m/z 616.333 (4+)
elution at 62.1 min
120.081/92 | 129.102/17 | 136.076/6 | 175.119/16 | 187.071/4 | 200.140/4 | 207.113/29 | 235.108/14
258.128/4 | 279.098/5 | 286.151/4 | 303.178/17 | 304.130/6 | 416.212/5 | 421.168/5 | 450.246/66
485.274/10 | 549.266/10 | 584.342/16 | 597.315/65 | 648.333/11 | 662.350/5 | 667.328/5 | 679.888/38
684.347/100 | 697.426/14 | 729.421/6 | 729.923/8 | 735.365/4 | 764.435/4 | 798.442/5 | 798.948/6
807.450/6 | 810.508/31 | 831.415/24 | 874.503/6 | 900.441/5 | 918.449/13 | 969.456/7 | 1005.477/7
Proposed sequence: GEAKVVLLKAAYDVSSFSFFQR (confident)
Modified residues: none | Molecular formula: C115H176N28O32 | Monoisotopic mass: 2461.3005 Da | Share of listed intensity explained: 87% | Observed mass: 2461.303 Da | Residues whose order the peaks leave open: G1-E2, A3-V5, K9-D13
Ions assigned:
120.081/92 [imm(F)] | 129.102/17 [n/a] | 136.076/6 [imm(Y)] | 175.119/16 [y1] | 187.071/4 [b2] | 200.140/4 [int AK] | 207.113/29 [int AY-CO] | 235.108/14 [int AY]
258.128/4 [n/a] | 279.098/5 [int YD] | 286.151/4 [y2-NH3] | 303.178/17 [y2] | 304.130/6 [n/a] | 416.212/5 [y6^2] | 421.168/5 [n/a] | 450.246/66 [y3]
485.274/10 [b5] | 549.266/10 [n/a] | 584.342/16 [b6] | 597.315/65 [y4] | 648.333/11 [n/a] | 662.350/5 [n/a] | 667.328/5 [n/a] | 679.888/38 [b13^2]
684.347/100 [y5] | 697.426/14 [b7] | 729.421/6 [b14^2] | 729.923/8 [b14^2+i] | 735.365/4 [n/a] | 764.435/4 [n/a] | 798.442/5 [n/a] | 798.948/6 [n/a]
807.450/6 [b16-H2O^2] | 810.508/31 [b8] | 831.415/24 [y6] | 874.503/6 [n/a] | 900.441/5 [y7-H2O] | 918.449/13 [y7] | 969.456/7 [n/a] | 1005.477/7 [y8]

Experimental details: The sample was sourced from Homo sapiens. The digestion used trypsin. Which fragmentation method? HCD.